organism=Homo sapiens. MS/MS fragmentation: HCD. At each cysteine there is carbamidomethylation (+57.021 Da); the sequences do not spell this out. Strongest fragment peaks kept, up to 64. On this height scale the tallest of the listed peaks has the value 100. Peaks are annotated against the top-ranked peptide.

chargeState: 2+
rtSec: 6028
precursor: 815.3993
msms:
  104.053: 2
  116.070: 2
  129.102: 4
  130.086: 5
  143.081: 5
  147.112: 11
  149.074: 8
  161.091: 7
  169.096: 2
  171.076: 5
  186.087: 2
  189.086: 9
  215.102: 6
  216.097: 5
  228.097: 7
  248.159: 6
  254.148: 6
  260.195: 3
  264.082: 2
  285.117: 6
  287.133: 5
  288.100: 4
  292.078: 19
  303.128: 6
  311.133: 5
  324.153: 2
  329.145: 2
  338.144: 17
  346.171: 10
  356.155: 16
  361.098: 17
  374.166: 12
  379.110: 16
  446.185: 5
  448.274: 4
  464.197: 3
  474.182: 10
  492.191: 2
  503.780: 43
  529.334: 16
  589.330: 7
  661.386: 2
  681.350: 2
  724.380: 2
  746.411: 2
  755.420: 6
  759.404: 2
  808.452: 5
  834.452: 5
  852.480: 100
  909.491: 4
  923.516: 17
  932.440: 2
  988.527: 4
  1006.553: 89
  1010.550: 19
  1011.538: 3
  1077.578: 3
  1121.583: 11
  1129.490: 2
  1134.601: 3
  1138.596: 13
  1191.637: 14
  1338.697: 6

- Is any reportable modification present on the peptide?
  No, none to report.

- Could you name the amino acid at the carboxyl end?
  Lysine, i.e. K.

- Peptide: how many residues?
  It contains 15 residues.

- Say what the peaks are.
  [(147.112, "y1"), (260.195, "y2"), (529.334, "y5"), (755.420, "y7"), (852.480, "y8"), (923.516, "y9"), (1010.550, "y10"), (1138.596, "y11"), (292.078, "b2"), (379.110, "b3"), (492.191, "b4"), (129.102, "y1-H2O"), (130.086, "y1-NH3"), (1121.583, "y11-NH3"), (361.098, "b3-H2O"), (474.182, "b4-H2O"), (264.082, "a2"), (464.197, "a4"), (169.096, "int. AP"), (216.097, "int. QS"), (287.133, "int. QSA"), (324.153, "int. PPE"), (104.053, "imm. M")]

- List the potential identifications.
  1. MCSIQSAPPEPATLK: confident

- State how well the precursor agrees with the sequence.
  The computed m/z is 815.4024; the error is therefore -3.8 ppm.